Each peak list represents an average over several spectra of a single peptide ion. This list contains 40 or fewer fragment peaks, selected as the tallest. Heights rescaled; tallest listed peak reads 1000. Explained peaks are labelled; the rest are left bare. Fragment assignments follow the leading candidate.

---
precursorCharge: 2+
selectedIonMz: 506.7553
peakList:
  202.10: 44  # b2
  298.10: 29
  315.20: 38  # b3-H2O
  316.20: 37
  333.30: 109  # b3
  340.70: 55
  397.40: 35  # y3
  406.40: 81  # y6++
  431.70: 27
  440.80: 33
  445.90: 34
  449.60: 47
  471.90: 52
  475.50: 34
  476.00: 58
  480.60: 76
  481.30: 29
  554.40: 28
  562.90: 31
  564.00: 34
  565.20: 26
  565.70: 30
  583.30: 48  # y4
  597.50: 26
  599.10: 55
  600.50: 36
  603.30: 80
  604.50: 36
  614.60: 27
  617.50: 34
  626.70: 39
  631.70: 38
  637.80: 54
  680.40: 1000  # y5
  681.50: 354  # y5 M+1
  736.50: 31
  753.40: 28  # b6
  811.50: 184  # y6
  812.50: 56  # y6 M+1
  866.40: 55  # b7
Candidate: NSMPWHIK 0.99
Modified residues: none; Calculated monoisotopic mass: 1011.4960 Da; Explained intensity: 65%; Species: Schizosaccharomyces pombe; Residues whose order the peaks leave open: N1-S2

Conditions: Sample: Schizosaccharomyces pombe. The method of fragmentation was CID. Fragment tolerance: 0.5 m/z.